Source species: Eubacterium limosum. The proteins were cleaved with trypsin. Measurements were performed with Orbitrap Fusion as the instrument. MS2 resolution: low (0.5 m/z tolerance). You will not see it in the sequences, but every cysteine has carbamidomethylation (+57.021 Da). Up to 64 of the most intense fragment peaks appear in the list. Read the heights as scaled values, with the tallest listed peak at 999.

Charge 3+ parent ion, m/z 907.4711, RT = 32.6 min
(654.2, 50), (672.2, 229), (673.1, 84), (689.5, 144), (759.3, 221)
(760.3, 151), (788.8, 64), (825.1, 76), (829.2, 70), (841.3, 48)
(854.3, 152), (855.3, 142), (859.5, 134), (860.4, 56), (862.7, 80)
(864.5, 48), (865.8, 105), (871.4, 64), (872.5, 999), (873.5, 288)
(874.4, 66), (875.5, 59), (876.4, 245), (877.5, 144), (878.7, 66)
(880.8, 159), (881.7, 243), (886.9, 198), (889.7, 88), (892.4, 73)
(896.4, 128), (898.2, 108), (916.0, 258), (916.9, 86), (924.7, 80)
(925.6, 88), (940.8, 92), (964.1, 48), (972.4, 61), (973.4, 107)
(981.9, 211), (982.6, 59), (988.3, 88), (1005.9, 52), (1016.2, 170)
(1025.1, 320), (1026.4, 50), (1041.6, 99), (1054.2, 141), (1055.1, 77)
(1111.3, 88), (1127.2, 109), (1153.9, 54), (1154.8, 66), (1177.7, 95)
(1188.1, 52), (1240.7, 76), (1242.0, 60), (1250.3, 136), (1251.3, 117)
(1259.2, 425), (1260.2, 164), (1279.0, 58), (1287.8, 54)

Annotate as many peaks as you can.
m/z 759.3: y7+
m/z 872.5: y8+ +I
m/z 876.4: y17++
m/z 940.8: y18++ +Q
m/z 1054.2: y20++ +VQ
m/z 841.3: b9+
m/z 1026.4: b11+ +QG
m/z 1240.7: b13+ +TL
m/z 689.5: b14++ +H
m/z 981.9: b20++
m/z 1025.1: b21++ +S
m/z 1127.2: b23++ +GM(+15.99)
m/z 1177.7: b24++ +T
m/z 1259.2: b25++ +Y
m/z 654.2: y6-H2O+
m/z 854.3: y8-H2O+
m/z 1016.2: b21-H2O++
m/z 1250.3: b25-H2O++
m/z 672.2: y6+ or y13++
m/z 873.5: y8+ iso1

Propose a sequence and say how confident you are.
GATASLLVQQGTLHVGDSIISGM(+15.99)TYGK
Estimated confidence: 99%

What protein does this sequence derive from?
Translation initiation factor IF-2 (infB, A0ABT5UM31), residues 497 to 523.

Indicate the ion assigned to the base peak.
m/z 872.5 is labelled y8+, which refers to the last 8 residues (ISGMTYGK), charge 1+.

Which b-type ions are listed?
b9, b11, b13, b14, b20, b21, b23, b24 and b25.

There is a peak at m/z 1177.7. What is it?
m/z 1177.7 represents b24++, namely the first 24 residues (GATASLLVQQGTLHVGDSIISGMT), charge 2+.